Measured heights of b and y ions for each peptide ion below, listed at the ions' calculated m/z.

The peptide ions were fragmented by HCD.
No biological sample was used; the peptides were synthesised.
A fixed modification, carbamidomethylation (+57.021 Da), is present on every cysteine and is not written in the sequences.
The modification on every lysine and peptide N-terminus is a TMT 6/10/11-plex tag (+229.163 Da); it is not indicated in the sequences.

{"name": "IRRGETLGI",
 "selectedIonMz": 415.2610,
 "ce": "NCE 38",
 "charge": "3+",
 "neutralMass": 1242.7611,
 "msms": {"132.102": [100, "y1"],"189.123": [70, "y2"],"250.181": [4, "b2 2+"],"328.232": [13, "b3 2+"],"356.743": [10, "b4 2+"],"421.264": [75, "b5 2+"],"471.788": [55, "b6 2+"],"528.330": [40, "b7 2+"],"556.841": [45, "b8 2+"]}}

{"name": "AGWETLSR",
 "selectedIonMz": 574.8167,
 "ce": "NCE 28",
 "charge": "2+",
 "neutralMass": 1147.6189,
 "msms": {"175.119": [100, "y1"],"262.151": [10, "y2"],"301.207": [44, "b1"],"358.229": [13, "b2"],"375.235": [6, "y3"],"476.283": [85, "y4"],"544.308": [18, "b3"],"605.325": [11, "y5"],"673.351": [95, "b4"],"774.398": [57, "b5"],"791.405": [9, "y6"],"848.426": [40, "y7"],"887.482": [45, "b6"],"974.514": [43, "b7"]}}

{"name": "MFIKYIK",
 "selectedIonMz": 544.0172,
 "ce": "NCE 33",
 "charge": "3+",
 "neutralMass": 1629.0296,
 "msms": {"361.211": [75, "b1"],"376.276": [88, "y1"],"489.360": [40, "y2"],"489.814": [40, "b4 2+"],"505.344": [44, "y4 2+"],"508.279": [44, "b2"],"561.886": [48, "y5 2+"],"571.346": [39, "b5 2+"],"621.363": [29, "b3"],"627.888": [35, "b6 2+"],"635.420": [100, "y6 2+"],"652.423": [47, "y3"],"1009.681": [6, "y4"]}}

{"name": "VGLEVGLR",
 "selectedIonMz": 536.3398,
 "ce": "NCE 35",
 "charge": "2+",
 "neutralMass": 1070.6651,
 "msms": {"175.119": [100, "y1"],"288.203": [4, "y2"],"329.239": [33, "b1"],"345.224": [7, "y3"],"386.260": [9, "b2"],"444.293": [49, "y4"],"499.344": [14, "b3"],"573.336": [3, "y5"],"628.387": [37, "b4"],"686.420": [2, "y6"],"727.455": [11, "b5"],"743.441": [20, "y7"],"784.477": [26, "b6"],"897.561": [9, "b7"]}}

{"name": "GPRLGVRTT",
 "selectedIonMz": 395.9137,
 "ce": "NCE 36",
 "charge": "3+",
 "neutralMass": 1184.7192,
 "msms": {"120.066": [23, "y1"],"221.113": [8, "y2"],"270.676": [38, "b3 2+"],"287.192": [100, "b1"],"327.218": [14, "b4 2+"],"355.729": [34, "b5 2+"],"377.214": [10, "y3"],"384.244": [4, "b2"],"405.263": [31, "b6 2+"],"450.275": [5, "y8 2+"],"476.283": [12, "y4"],"533.304": [79, "y5"],"646.388": [38, "y6"],"710.451": [5, "b5"]}}

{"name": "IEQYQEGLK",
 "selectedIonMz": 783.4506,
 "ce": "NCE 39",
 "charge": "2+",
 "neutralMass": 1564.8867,
 "msms": {"343.254": [89, "b1"],"376.276": [100, "y1"],"472.297": [85, "b2"],"489.360": [15, "y2"],"546.381": [74, "y3"],"600.355": [61, "b3"],"675.424": [30, "y4"],"763.419": [29, "b4"],"803.482": [18, "y5"],"891.477": [23, "b5"],"966.546": [18, "y6"],"1020.520": [20, "b6"],"1077.541": [19, "b7"],"1094.604": [8, "y7"],"1190.625": [7, "b8"],"1223.647": [14, "y8"]}}

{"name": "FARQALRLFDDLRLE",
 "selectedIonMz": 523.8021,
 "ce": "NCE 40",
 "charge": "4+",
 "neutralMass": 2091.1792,
 "msms": {"148.060": [11, "y1"],"261.145": [9, "y2"],"302.692": [20, "b3 2+"],"358.224": [12, "b7 3+"],"366.721": [4, "b4 2+"],"377.239": [18, "b1"],"402.240": [15, "b5 2+"],"417.246": [9, "y3"],"448.276": [15, "b2"],"458.782": [24, "b6 2+"],"483.284": [26, "b10 3+"],"521.626": [100, "b11 3+"],"530.330": [98, "y4"],"536.833": [5, "b7 2+"],"559.321": [15, "b12 3+"],"645.357": [46, "y5"],"680.883": [15, "y11 2+"],"744.912": [9, "y12 2+"],"760.384": [22, "y6"],"838.478": [5, "b12 2+"],"907.452": [11, "y7"],"1020.536": [9, "y8"]}}